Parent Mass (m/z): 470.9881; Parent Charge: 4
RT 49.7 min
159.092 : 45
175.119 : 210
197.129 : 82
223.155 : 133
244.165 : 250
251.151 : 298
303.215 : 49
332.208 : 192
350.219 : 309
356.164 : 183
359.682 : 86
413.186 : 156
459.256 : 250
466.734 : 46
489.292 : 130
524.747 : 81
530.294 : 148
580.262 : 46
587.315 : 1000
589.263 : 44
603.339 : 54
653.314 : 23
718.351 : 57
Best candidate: HLVPEKESDNENWKR, 0.99
Molecular formula: C81H125N25O27; Precursor error: +3.0 ppm; Backbone bonds with an ion: 9 of 14; Protein: ATP/GTP-binding protein of the AAA+ family (PP_1876, Q88LQ3); Position in protein: 186-200; Precursor neutral mass: 1879.923 Da; Stretches of unproven order: H1-L2, P4-E5, S8-E11
Fragment assignments: 350.219: b3; 251.151: b2; 175.119: y1; 332.208: b3-H2O; 223.155: a2; 489.292: y3; 197.129: internal-VP; 524.747: y8 2+; 603.339: y4; 303.215: y2; 466.734: parent-NH3 4+; 580.262: y9-H2O 2+; 159.092: immonium W; 589.263: y9 2+; 653.314: y10 2+

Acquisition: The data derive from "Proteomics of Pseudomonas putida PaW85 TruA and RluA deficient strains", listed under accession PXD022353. The sample material stems from Pseudomonas putida KT2440. The protein sample was treated with trypsin for digestion. The peptides were measured on LTQ Orbitrap XL.